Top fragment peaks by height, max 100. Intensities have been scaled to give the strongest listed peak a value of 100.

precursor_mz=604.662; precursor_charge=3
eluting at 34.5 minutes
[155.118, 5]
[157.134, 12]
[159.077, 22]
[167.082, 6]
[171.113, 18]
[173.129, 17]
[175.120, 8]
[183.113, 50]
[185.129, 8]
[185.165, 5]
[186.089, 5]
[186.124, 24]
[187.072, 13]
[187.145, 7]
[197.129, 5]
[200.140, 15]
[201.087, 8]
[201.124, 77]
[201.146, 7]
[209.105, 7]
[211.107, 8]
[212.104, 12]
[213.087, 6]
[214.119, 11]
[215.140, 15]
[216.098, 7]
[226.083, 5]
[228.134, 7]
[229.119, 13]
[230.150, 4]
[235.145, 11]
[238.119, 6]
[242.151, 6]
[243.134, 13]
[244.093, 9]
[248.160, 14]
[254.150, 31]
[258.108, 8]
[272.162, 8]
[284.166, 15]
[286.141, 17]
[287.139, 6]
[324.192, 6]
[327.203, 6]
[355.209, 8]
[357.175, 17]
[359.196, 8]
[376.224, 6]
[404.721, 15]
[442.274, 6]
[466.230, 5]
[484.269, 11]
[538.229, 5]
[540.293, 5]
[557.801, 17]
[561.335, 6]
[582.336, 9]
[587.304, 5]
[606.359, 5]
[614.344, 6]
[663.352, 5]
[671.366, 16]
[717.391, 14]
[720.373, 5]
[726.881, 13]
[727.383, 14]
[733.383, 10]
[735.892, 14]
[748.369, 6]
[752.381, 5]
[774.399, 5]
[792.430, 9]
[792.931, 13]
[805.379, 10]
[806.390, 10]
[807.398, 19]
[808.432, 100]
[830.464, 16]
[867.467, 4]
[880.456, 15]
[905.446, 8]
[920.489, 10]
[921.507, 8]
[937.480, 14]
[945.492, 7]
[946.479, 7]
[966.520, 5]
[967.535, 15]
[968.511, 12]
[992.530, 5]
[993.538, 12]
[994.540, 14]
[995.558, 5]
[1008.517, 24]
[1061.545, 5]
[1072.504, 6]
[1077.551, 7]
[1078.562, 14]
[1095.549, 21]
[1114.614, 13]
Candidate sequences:
1) EVLENIFHINNIQTK [high]
Modified residues: none
Explained intensity: 27%
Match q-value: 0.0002
Observed mass: 1810.964 Da
Residues the ladder does not order: E1-V2, N10-I12, T14-K15
Fragment annotation:
a2: 201.12
b2-H2O: 211.11
b2: 229.12
y2-H2O: 230.15
y2: 248.16
b3-H2O: 324.19
y6^2+: 359.20
y3: 376.22
y8^2+: 484.27
y9^2+: 557.80
y10^2+: 614.34
y11^2+: 671.37
y6: 717.39
y12-H2O^2+: 726.88
y12-NH3^2+: 727.38
y12^2+: 735.89
b13-NH3^2+: 774.40
y13^2+: 792.43
y13^2+ M+1: 792.93
y7: 830.46
y8: 967.54
b9-NH3: 1078.56
y9: 1114.61
Another precursor seems to contribute: VADALTNAVAHVDDM[Oxidation]PNALSALSDLHAHK (5+, m/z 603.30): b2 171.11, b3 286.14, y3 355.21, b4 357.18, y8 920.49

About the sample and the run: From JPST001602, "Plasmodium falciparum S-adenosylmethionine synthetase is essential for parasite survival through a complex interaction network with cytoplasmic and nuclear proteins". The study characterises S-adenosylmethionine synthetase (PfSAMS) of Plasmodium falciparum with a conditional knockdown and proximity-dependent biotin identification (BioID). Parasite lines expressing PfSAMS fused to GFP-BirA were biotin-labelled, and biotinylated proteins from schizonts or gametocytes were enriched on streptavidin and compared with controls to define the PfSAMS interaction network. Sample details: organism: Plasmodium falciparum; strain: NF54; extract: streptavidin pull-down of biotinylated proteins; method: nanoLC-MS/MS Orbitrap Exploris 480 DDA positive mode. The sample was digested using trypsin. The experiment used HCD for fragmentation.